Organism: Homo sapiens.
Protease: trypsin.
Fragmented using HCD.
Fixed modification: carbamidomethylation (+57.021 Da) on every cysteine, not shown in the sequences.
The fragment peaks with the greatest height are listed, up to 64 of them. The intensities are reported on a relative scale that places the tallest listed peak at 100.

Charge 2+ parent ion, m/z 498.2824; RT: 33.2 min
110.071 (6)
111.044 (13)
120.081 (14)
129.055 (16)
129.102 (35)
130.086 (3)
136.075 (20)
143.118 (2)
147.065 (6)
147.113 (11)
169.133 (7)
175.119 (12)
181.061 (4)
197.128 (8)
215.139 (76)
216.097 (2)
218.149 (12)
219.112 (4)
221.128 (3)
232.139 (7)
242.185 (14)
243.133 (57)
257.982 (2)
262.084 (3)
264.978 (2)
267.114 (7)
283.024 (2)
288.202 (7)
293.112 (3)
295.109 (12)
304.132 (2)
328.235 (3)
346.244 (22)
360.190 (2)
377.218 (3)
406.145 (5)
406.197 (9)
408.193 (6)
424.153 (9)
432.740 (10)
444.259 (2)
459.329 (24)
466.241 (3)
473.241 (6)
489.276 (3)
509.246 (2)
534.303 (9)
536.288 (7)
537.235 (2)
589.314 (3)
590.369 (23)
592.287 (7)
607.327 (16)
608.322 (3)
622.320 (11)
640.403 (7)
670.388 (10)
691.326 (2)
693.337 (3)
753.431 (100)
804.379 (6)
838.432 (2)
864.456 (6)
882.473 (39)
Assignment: IEYMIKAK [high]
Molecular formula: C46H78N10O12S | Theoretical neutral mass: 994.5521 Da | Mass error: -1.9 ppm | Explained intensity: 71% | Neutral mass: 994.550 Da
Assignments:
- 147.11: y1 +K
- 218.15: y2 +A
- 346.24: y3 +K
- 459.33: y4 +I
- 590.37: y5 +M
- 753.43: y6 +Y
- 377.22: y6++
- 882.47: y7 +E
- 243.13: b2 +IE
- 406.20: b3 +Y
- 537.24: b4 +M
- 129.10: y1-H2O
- 130.09: y1-NH3
- 328.24: y3-H2O
- 864.46: y7-H2O
- 432.74: y7-H2O++
- 215.14: a2
- 489.28: precursor-H2O++
- 242.19: int(IK)
- 267.11: int(YM-CO)
- 293.11: int(EY)
- 295.11: int(YM)
- 406.15: int(EYM-H2O)
- 408.19: int(YMI)
- 424.15: int(EYM)
- 444.26: int(MIKA)
- 536.29: int(YMIK)
- 136.08: imm. Y